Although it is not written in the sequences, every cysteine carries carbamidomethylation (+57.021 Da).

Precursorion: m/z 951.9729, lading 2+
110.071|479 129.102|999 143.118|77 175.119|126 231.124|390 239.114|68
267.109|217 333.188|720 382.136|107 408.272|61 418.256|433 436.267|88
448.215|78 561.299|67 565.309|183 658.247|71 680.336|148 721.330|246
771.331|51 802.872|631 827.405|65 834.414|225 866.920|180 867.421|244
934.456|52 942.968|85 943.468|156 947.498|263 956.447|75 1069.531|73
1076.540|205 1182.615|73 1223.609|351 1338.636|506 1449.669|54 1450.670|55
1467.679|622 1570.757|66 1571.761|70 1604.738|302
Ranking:
#1 GLKHEDFELLCLDGTR	very strong
Formula: C82H131N23O27S; Bond coverage: 13 of 15; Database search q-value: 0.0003; Organism: Mus musculus
Fragment matches:
110.071|479[immonium H] 129.102|999[n/a] 143.118|77[a2] 175.119|126[y1] 231.124|390[n/a] 239.114|68[internal-HE-CO]
267.109|217[internal-HE] 333.188|720[y3] 382.136|107[internal-HED] 408.272|61[a4] 418.256|433[b4-H2O] 436.267|88[b4]
448.215|78[y4] 561.299|67[y5] 565.309|183[b5] 658.247|71[n/a] 680.336|148[b6] 721.330|246[y6]
771.331|51[n/a] 802.872|631[y13^2] 827.405|65[b7] 834.414|225[y7] 866.920|180[y14^2] 867.421|244[y14^2 M+1]
934.456|52[n/a] 942.968|85[p-H2O^2] 943.468|156[p-NH3^2] 947.498|263[y8] 956.447|75[b8] 1069.531|73[b9]
1076.540|205[y9] 1182.615|73[b10] 1223.609|351[y10] 1338.636|506[y11] 1449.669|54[y12-H2O] 1450.670|55[y12-H2O M+1]
1467.679|622[y12] 1570.757|66[b13] 1571.761|70[b13 M+1] 1604.738|302[y13]

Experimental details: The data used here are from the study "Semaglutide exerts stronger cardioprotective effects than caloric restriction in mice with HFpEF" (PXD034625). This one is from Mus musculus. Experimental condition: material: blood plasma. Proteins were proteolysed with trypsin. Ion dissociation was performed by HCD.